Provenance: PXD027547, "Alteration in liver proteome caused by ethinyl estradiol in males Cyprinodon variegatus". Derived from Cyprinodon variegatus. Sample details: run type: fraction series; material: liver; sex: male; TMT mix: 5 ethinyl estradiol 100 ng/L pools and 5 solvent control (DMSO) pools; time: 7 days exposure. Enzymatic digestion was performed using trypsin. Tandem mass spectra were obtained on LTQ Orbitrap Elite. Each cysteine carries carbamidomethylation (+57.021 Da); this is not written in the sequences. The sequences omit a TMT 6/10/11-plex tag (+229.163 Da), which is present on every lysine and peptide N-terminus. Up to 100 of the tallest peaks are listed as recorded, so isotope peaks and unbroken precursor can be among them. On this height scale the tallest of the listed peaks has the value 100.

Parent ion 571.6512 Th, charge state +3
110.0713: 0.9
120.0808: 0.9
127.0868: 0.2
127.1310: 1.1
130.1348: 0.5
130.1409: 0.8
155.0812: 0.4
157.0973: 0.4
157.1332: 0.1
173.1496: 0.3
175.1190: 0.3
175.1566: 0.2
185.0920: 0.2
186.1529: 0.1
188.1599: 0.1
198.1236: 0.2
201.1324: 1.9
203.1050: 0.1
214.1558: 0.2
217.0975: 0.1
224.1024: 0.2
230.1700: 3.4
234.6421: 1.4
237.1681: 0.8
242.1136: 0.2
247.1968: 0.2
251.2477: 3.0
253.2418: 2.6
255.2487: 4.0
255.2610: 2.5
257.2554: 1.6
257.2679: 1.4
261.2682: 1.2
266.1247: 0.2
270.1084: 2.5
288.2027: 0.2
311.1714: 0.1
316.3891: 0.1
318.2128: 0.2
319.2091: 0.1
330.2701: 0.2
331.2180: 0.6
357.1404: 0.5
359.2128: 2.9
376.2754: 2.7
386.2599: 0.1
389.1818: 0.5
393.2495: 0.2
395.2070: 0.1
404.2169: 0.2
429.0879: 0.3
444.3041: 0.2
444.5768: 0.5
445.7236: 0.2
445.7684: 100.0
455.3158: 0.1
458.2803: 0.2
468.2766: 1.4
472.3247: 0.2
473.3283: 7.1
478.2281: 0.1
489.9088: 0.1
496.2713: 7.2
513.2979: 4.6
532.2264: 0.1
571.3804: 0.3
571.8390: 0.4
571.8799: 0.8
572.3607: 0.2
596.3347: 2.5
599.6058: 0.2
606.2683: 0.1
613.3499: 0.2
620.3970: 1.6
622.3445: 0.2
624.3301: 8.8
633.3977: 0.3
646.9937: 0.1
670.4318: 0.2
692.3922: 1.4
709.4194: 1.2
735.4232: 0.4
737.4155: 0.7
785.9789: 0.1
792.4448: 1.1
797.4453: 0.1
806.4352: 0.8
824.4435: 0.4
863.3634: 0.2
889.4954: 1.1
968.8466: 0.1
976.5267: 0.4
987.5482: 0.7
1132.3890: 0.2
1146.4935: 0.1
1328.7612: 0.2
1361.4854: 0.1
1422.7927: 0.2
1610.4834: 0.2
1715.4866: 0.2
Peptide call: EHQISPGDFPK (prob. 0.99)
Modifications: only the fixed ones
Formula: C72[13C]8H123N17[15N]2O22
Calculated monoisotopic mass: 1711.9299 Da
Explained intensity: 28%
Organism: Cyprinodon variegatus
Observed mass: 1711.932 Da
Order taken from the database: none
Fragment matches: 110.0713 (immonium H), 120.0808 (immonium F), 127.1310 (tag reporter), 130.1348 (tag reporter), 130.1409 (tag reporter), 224.1024 (internal SPG-H2O), 230.1700 (tag ion), 237.1681 (y2 2+), 242.1136 (internal SPG), 270.1084 (internal PGD), 331.2180 (a1), 357.1404 (internal SPGD), 359.2128 (b1), 376.2754 (y1), 404.2169 (b5-NH3 2+), 455.3158 (y2-H2O), 468.2766 (a2), 473.3283 (y2), 496.2713 (b2), 596.3347 (a3), 620.3970 (y3), 624.3301 (b3), 709.4194 (a4), 735.4232 (y4), 737.4155 (b4), 792.4448 (y5), 806.4352 (b5-H2O), 824.4435 (b5), 889.4954 (y6), 976.5267 (y7)